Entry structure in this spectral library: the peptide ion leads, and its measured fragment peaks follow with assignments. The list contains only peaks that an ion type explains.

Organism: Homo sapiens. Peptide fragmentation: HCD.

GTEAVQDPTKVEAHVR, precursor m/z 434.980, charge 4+
m=131.082 i=34 (a2)
m=141.066 i=23 (b2-H2O)
m=143.118 i=23 (int AV-CO)
m=159.077 i=22 (b2)
m=171.114 i=16 (int AV)
m=175.120 i=28 (y1)
m=201.088 i=13 (int EA)
m=228.135 i=18 (int VQ)
m=244.095 i=17 (int QD)
m=346.204 i=28 (y9^3)
m=411.247 i=14 (y3)
m=419.749 i=18 (y7^2)
m=482.284 i=23 (y4)
m=518.802 i=100 (y9^2)
m=576.314 i=36 (y10^2)
m=611.330 i=40 (y5)
m=631.833 i=53 (y11-NH3^2)
m=640.347 i=26 (y11^2)
m=689.874 i=14 (y12^2)
m=690.379 i=16 (y12^2 M+1)
m=710.399 i=43 (y6)
m=838.492 i=15 (y7)
ID confidence: 0.99

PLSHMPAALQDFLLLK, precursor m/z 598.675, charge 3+
m=120.081 i=28 (immonium F)
m=129.103 i=10 (y1-H2O)
m=147.114 i=18 (y1)
m=225.099 i=10 (int SH)
m=240.136 i=13 (int PAA)
m=244.094 i=16 (int QD)
m=260.198 i=17 (y2)
m=269.108 i=9 (int HM)
m=332.165 i=11 (b6^2)
m=356.142 i=13 (int SHM)
m=367.688 i=51 (b7^2)
m=373.281 i=32 (y3)
m=376.190 i=35 (int DFL)
m=403.207 i=36 (b8^2)
m=435.235 i=43 (b4)
m=566.280 i=59 (b5)
m=581.290 i=9 (b11^2)
m=633.437 i=31 (y5)
m=734.371 i=38 (b7)
m=748.467 i=59 (y6)
m=805.403 i=100 (b8)
m=858.521 i=12 (y7-H2O)
m=859.498 i=32 (y7-NH3)
m=876.522 i=70 (y7)
m=918.491 i=11 (b9)
m=989.618 i=18 (y8)
m=1060.630 i=16 (y9)
ID confidence: 0.99

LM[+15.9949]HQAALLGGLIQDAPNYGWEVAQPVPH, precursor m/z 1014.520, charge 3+
m=101.071 i=16 (immonium Q)
m=110.071 i=27 (immonium H)
m=136.076 i=25 (immonium Y)
m=143.118 i=20 (int LG-CO)
m=156.076 i=16 (y1)
m=171.113 i=14 (int LG)
m=185.128 i=13 (int AL)
m=212.103 i=21 (int PN)
m=227.175 i=12 (int LL)
m=228.134 i=14 (int LGG)
m=235.120 i=26 (y2-H2O)
m=242.150 i=15 (int IQ)
m=244.092 i=12 (int QD)
m=253.129 i=100 (y2)
m=357.180 i=10 (int IQD)
m=449.251 i=32 (y4)
m=504.770 i=16 (b10^2)
m=560.285 i=15 (y10^2)
m=561.310 i=19 (b11^2)
m=648.347 i=18 (y6)
m=668.317 i=16 (b6)
m=747.362 i=21 (y13^2)
m=781.404 i=18 (b7)
m=876.457 i=13 (y8)
m=894.487 i=22 (b8)
m=951.513 i=16 (b9)
m=1008.533 i=20 (b10)
m=1119.556 i=21 (y10)
m=1121.600 i=23 (b11)
m=1234.703 i=10 (b12)
m=1493.709 i=36 (y13)
m=1548.822 i=17 (b15)
ID confidence: 0.99

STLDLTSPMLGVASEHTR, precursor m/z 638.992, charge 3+
m=104.053 i=12 (immonium M)
m=110.072 i=9 (immonium H)
m=161.092 i=34 (a2)
m=171.077 i=22 (b2-H2O)
m=175.119 i=11 (y1)
m=187.145 i=13 (int TL-CO)
m=189.087 i=47 (b2)
m=201.107 i=16 (int PM-CO)
m=201.124 i=25 (int LD-CO)
m=215.139 i=11 (int TL)
m=229.101 i=23 (int PM)
m=229.119 i=25 (int LD)
m=284.161 i=31 (b3-H2O)
m=312.156 i=13 (int TLD-H2O)
m=330.166 i=13 (int TLD)
m=342.185 i=11 (int PML)
m=399.186 i=16 (b4-H2O)
m=413.226 i=12 (y3)
m=417.200 i=18 (b4)
m=599.307 i=47 (y11^2)
m=629.302 i=27 (y5)
m=642.823 i=14 (y12^2)
m=693.348 i=9 (y13^2)
m=700.339 i=61 (y6)
m=799.406 i=23 (y7)
m=856.429 i=100 (y8)
m=969.514 i=44 (y9)
m=1100.555 i=15 (y10)
m=1197.607 i=46 (y11)
m=1284.638 i=11 (y12)
ID confidence: 0.99

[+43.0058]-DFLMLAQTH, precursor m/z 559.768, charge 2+
m=217.136 i=8 (int LM-CO)
m=233.164 i=8 (int FL-CO)
m=239.113 i=11 (y2-H2O)
m=245.131 i=7 (int LM)
m=257.124 i=41 (y2)
m=261.158 i=6 (int FL)
m=278.112 i=8 (a2)
m=301.150 i=4 (int AQT)
m=306.108 i=100 (b2)
m=367.170 i=8 (y3-H2O)
m=368.154 i=13 (y3-NH3)
m=385.180 i=11 (y3)
m=391.196 i=12 (a3)
m=414.232 i=5 (int LAQT)
m=419.191 i=64 (b3)
m=438.209 i=8 (y4-H2O)
m=456.219 i=38 (y4)
m=550.232 i=10 (b4)
m=551.295 i=4 (y5-H2O)
m=569.303 i=45 (y5)
m=682.329 i=7 (y6-H2O)
m=700.342 i=61 (y6)
m=813.426 i=14 (y7)
ID confidence: 0.99